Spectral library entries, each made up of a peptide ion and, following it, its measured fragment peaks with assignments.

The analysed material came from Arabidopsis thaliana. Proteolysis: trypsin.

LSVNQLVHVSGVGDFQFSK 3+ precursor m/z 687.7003
    147.113 [19] y1
    159.113 [22]
    166.907 [7]
    169.134 [13]
    171.149 [24]
    173.128 [30] a2
    175.119 [9]
    185.165 [38]
    187.874 [7]
    197.128 [18]
    199.144 [28]
    199.182 [13]
    201.124 [44] b2
    209.139 [7]
    213.160 [33]
    214.120 [8] internal GVG
    226.083 [9]
    227.175 [10]
    228.134 [9]
    229.119 [32]
    234.145 [22] y2
    237.135 [22]
    243.121 [22]
    244.091 [8]
    260.198 [10]
    322.141 [10]
    325.121 [11]
    328.186 [11]
    339.166 [12]
    342.204 [22]
    353.115 [16]
    356.190 [15]
    371.120 [9]
    381.211 [13] y3
    403.761 [12]
    496.797 [11]
    511.715 [14]
    513.343 [24]
    530.288 [13]
    583.741 [41]
    629.367 [12]
    648.262 [22]
    654.329 [14] y12^2
    656.347 [20] y5
    682.033 [14] parent-17^3
    703.364 [42] b14^2
    818.499 [49]
    827.462 [16]
    828.379 [23] y7
    881.945 [86]
    974.503 [86] y18^2
    1045.623 [31]
    1061.502 [18]
    1071.512 [71] y10
    1170.582 [41] y11
    1175.668 [27]
    1295.523 [100]
    1307.645 [71] y12
Posterior probability: 0.99

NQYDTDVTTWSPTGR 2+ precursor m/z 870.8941
    147.113 [6]
    150.341 [5]
    156.077 [12]
    158.811 [5]
    175.120 [6] y1
    209.057 [12]
    219.569 [8]
    226.083 [23] b2-17
    232.140 [9] y2
    243.108 [69] b2
    253.130 [12]
    323.135 [16]
    406.171 [24] b3
    430.243 [51] y4
    431.233 [2]
    436.222 [19]
    458.261 [19]
    517.273 [80] y5
    645.327 [13]
    703.350 [36] y6
    804.398 [29] y7
    905.448 [100] y8
    962.464 [15]
    1004.513 [33] y9
    1090.376 [13]
    1119.546 [21] y10
    1130.556 [35]
    1220.595 [37] y11
    1321.515 [14]
    1335.618 [67] y12
    1498.687 [89] y13
Posterior probability: 0.99

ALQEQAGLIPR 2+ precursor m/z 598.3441
    155.091 [4]
    157.135 [41] a2
    174.883 [5]
    175.119 [16] y1
    183.113 [6]
    185.128 [25] b2
    200.139 [6]
    240.099 [7] internal QE-18
    242.151 [12] internal LQ
    255.146 [7] y2-17
    258.108 [20] internal QE
    272.172 [59] y2
    273.169 [2]
    313.187 [15] b3
    336.122 [9]
    369.140 [13]
    385.256 [17] y3
    442.228 [10] b4
    497.204 [9]
    497.277 [41] y9-18^2
    498.339 [12] y4
    504.217 [10]
    555.363 [56] y5
    588.304 [8]
    626.401 [60] y6
    754.460 [61] y7
    874.460 [10]
    883.500 [100] y8
    994.542 [26] y9-17
    1011.556 [42] y9
Posterior probability: 0.99

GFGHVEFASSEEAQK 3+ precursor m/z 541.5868
    147.076 [7]
    147.112 [16] y1
    150.065 [3]
    154.242 [3]
    167.093 [6] internal GH-28
    175.506 [3]
    177.101 [17] a2
    191.117 [6]
    195.087 [10] internal GH
    200.102 [6] internal AQ
    205.097 [7] b2
    212.313 [3]
    217.081 [8] internal SE
    222.598 [3]
    229.118 [5] internal VE
    235.144 [10]
    257.160 [10] y2-18
    258.143 [22] y2-17
    275.169 [5] y2
    294.153 [8] internal GHV
    319.027 [4]
    346.207 [24] y3
    371.179 [5] a4
    373.682 [14]
    399.175 [10] b4
    417.158 [5] internal SEEA
    423.197 [11] b8^2
    475.246 [23] y4
    498.239 [21] b5
    564.293 [23]
    599.292 [10] a6
    604.291 [45] y5
    627.284 [46] b6
    630.310 [6]
    653.308 [7]
    680.332 [92]
    685.325 [7]
    691.321 [68] y6
    746.356 [10] a7
    752.860 [7]
    762.362 [9]
    774.354 [51] b7
    778.352 [100] y7
    845.389 [35] b8
    849.397 [20] y8
    1111.577 [6]
    1387.203 [6]
Posterior probability: 0.99

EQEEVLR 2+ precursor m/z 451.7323
    147.076 [3]
    147.113 [1]
    155.913 [1]
    156.112 [1]
    158.094 [3] y1-17
    173.128 [3]
    175.118 [36] y1
    178.050 [1]
    187.144 [1]
    194.141 [1]
    195.076 [8]
    201.123 [2]
    212.102 [15]
    222.087 [1]
    223.071 [6]
    240.097 [42] b2-18
    241.078 [13] b2-17
    258.107 [3] b2
    259.091 [8] internal EE
    271.175 [7] y2-17
    288.202 [48] y2
    340.151 [3] internal EEV-18
    352.113 [13]
    358.161 [2] internal EEV
    360.694 [2]
    369.138 [11] b3-18
    378.205 [8] y6-18^2
    387.269 [39] y3
    435.147 [2]
    463.143 [7]
    481.156 [6]
    498.301 [13] y4-18
    516.207 [5]
    516.312 [43] y4
    534.216 [2]
    553.259 [2]
    600.628 [2]
    609.333 [4]
    627.342 [19] y5-18
    645.354 [100] y5
    666.306 [2]
    689.353 [2]
    701.363 [2]
    720.365 [7]
    738.375 [8]
    756.383 [16] y6-17
    773.414 [3] y6
Posterior probability: 0.99

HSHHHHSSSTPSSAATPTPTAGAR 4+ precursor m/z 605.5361
    147.112 [2]
    171.113 [8] internal TP-28
    173.092 [3] internal AT
    175.118 [9] y1
    181.097 [4] internal TP-18
    195.086 [2]
    199.108 [8] internal TP
    209.859 [1]
    225.098 [8] b2
    236.102 [2]
    254.112 [2]
    257.431 [2]
    275.124 [2] internal HH
    278.153 [3]
    279.199 [2]
    286.661 [10] y6^2
    303.177 [2] y3
    326.133 [2]
    334.047 [2]
    374.214 [3] y4
    385.708 [2] y8^2
    405.749 [15]
    408.191 [3]
    430.678 [2]
    433.210 [2]
    457.529 [2]
    475.264 [4] y5
    482.309 [2]
    550.232 [6]
    559.235 [16] b10-18^2
    568.240 [9] b10^2
    572.315 [58] y6
    609.275 [3]
    636.273 [4] b5
    651.280 [4] b12-18^2
    660.289 [2] b12^2
    673.362 [12] y7
    685.793 [12]
    694.794 [22] b13-18^2
    703.798 [6] b13^2
    730.312 [9] b14-18^2
    739.319 [21] b14^2
    752.407 [3] y8-18
    770.413 [100] y8
    774.836 [6] b15^2
    810.499 [2]
    816.361 [4] b16-18^2
    871.466 [6] y9
    1073.462 [2]
    1117.469 [3] b10-18
    1349.028 [2]
Posterior probability: 0.99